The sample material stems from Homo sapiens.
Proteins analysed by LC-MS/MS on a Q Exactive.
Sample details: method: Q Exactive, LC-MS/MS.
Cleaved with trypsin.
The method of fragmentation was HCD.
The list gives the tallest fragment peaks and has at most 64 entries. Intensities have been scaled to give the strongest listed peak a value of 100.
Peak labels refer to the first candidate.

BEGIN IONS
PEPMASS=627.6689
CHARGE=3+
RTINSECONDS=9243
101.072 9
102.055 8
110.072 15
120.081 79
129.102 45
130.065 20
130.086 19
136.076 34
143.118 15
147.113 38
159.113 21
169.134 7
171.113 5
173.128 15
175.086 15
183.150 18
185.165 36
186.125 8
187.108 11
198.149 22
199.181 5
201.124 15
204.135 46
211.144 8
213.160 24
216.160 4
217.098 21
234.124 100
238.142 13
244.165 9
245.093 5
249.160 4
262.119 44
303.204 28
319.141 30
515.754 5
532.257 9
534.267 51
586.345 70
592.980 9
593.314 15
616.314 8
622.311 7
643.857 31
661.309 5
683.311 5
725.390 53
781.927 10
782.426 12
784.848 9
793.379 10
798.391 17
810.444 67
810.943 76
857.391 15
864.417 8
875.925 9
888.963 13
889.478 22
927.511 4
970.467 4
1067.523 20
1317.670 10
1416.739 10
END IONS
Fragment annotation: 147.113 = y1, 204.135 = y2, 303.204 = y3, 586.345 = y11++, 643.857 = y12++, 725.390 = y13++, 781.927 = y14++, 810.444 = y15++, 262.119 = b2, 319.141 = b3, 129.102 = y1-H2O, 130.086 = y1-NH3, 186.125 = y2-H2O, 187.108 = y2-NH3, 245.093 = b2-NH3, 234.124 = a2, 143.118 = internal-GL-CO, 171.113 = internal-GL, 173.128 = internal-TV-CO, 201.124 = internal-TV, 102.055 = imm E, 120.081 = imm F, 136.076 = imm Y, 782.426 = y14++ 13C, 810.943 = y15++ 13C
Top hit: NFGLYN[Deamidated]ERVGNLTVVGK 90% or NFGLYNERVGN[Deamidated]LTVVGK 10%
Modifications: deamidation on N6
Elemental formula: C84H133N23O26
Calculated mass: 1879.9792 Da
Matched intensity: 63%
Backbone bonds with an ion: 8 of 16
Protein match: Aspartate aminotransferase, cytoplasmic (GOT1, P17174)
Organism: Homo sapiens